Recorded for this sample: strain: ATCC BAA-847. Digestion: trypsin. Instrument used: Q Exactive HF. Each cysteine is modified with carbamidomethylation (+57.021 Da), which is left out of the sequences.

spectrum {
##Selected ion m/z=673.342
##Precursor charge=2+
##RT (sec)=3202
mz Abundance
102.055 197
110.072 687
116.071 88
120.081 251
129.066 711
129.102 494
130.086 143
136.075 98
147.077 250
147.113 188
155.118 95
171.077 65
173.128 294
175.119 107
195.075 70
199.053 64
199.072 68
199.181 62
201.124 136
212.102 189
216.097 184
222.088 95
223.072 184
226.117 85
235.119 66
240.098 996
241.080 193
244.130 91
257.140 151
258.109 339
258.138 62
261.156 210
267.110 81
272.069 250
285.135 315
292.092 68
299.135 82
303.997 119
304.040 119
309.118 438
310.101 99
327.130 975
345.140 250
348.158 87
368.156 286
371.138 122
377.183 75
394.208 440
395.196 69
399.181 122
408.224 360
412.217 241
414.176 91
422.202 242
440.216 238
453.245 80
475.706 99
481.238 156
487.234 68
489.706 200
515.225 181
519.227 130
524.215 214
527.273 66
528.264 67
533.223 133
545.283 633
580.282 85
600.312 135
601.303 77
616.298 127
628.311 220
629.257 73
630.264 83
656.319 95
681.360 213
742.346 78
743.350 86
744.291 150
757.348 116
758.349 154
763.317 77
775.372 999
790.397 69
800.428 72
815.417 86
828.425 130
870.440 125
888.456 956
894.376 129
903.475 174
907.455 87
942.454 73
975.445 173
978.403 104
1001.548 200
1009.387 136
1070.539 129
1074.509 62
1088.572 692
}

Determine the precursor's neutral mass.
Multiplying (m/z − 1.00728) by 2 gives a neutral mass of 1344.669 Da.

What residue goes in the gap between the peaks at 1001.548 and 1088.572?
Observed 87.024, residue mass 87.032, matched to serine (S).

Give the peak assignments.
y1 147.113
y2 261.156
y3 408.224
y4 545.283
y6 775.372
y7 888.456
y8 1001.548
y9 1088.572
b2 258.109
b3 345.140
y1-H2O 129.102
y1-NH3 130.086
y2-NH3 244.130
y4-H2O 527.273
y5-H2O 656.319
y6-NH3 758.349
y7-H2O 870.440
y10-NH3++ 600.312
b2-H2O 240.098
b2-NH3 241.080
b3-H2O 327.130
b4-H2O 440.216
a1 102.055
SI-CO internal 173.128
SI internal 201.124
QS internal 216.097
HF-CO internal 257.140
EH internal 267.110
HF internal 285.135
TEH internal 368.156
EHF internal 414.176
ITEH internal 481.238
TEHF internal 515.225
imm. H 110.072
imm. F 120.081

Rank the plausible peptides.
EQSIITEHFNK
Confidence: secure

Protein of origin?
SurA N-terminal domain protein (HCBAA847_0159, A0AAI8MLA8), residues 254 to 264.